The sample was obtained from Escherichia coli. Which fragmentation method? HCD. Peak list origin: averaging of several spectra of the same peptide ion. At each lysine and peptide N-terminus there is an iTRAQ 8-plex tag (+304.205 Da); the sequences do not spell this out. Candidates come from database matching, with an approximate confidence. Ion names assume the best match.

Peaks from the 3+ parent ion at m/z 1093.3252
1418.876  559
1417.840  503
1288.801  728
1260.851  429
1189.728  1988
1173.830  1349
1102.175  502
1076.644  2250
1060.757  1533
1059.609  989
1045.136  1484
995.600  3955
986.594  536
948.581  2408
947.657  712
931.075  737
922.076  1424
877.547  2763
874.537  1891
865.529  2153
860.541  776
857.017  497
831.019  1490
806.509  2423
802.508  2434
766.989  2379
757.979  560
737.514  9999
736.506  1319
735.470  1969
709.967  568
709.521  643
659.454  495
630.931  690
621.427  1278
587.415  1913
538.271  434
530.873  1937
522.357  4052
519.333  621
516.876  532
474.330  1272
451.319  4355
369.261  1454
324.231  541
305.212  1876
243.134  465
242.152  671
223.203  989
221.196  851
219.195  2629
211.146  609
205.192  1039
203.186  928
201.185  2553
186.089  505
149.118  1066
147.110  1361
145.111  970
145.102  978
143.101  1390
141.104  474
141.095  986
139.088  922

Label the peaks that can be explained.
451.319 → y1 +K
522.357 → y2 +A
621.427 → y3 +V
735.470 → y4 +N
806.509 → y5 +A
877.547 → y6 +A
948.581 → y7 +A
1076.644 → y8 +Q
1189.728 → y9 +I
1288.801 → y10 +V
1417.840 → y11 +E
737.514 → b1 +K
369.261 → b1 2+
947.657 → b3 +PL
474.330 → b3 2+
530.873 → b4 2+ +I
1173.830 → b5 +I
587.415 → b5 2+
1260.851 → b6 +S
630.931 → b6 2+
709.967 → b8 2+ +GT
766.989 → b9 2+ +N
802.508 → b10 2+ +A
831.019 → b11 2+ +G
874.537 → b12 2+ +S
931.075 → b13 2+ +L
995.600 → b14 2+ +E
1045.136 → b15 2+ +V
1059.609 → y8-NH3
757.979 → b9-H2O 2+
865.529 → b12-H2O 2+
922.076 → b13-H2O 2+
986.594 → b14-H2O 2+
709.521 → a1
186.089 → internal NA
211.146 → internal PL
242.152 → internal IQ
243.134 → internal LE
324.231 → internal PLI
305.212 → whole tag

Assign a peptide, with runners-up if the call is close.
KPLIISGTNAGSLEVIQAAANVAK
P(correct): 99%